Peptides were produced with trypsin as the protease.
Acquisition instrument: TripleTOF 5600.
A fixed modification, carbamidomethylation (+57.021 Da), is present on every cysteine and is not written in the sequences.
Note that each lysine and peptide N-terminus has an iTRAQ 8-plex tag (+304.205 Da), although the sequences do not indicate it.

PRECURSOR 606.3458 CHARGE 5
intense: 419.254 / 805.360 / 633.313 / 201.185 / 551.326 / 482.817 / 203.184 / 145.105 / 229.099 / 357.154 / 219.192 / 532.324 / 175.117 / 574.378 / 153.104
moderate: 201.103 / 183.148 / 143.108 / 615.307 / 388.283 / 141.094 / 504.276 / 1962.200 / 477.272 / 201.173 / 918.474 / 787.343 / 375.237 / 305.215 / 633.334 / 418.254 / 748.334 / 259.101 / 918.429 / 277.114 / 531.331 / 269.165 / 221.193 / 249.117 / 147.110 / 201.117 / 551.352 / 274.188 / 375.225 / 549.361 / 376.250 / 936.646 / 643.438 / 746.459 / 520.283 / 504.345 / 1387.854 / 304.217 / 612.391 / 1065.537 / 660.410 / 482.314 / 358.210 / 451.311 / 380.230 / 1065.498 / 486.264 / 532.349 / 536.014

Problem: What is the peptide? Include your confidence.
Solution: NLKPIKPMQFLGDEETVR
P(correct): 0.99

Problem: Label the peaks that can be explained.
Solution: 175.117: y1+, 274.188: y2+, 357.154: PMQ internal, 358.210: y3-NH3+, 375.237: y3+, 419.254: b1+, 482.817: b3++, 486.264: y4-H2O+, 504.276: y4+, 504.345: a2+, 532.349: b2+, 612.391: b8+++, 615.307: y5-H2O+, 633.313: y5+, 643.438: LKP internal, 748.334: y6+, 787.343: y7-H2O+, 805.360: y7+, 918.474: y13-H2O++, 936.646: a3+, 1065.537: y9+

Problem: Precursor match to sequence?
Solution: The theoretical value, m/z 606.3544, yields a relative error of -14.1 ppm.

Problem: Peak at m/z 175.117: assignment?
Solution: For m/z 175.117, the assignment is y1+: the last residue (R), charge 1+.

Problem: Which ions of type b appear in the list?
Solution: b1, b2, b3 and b8.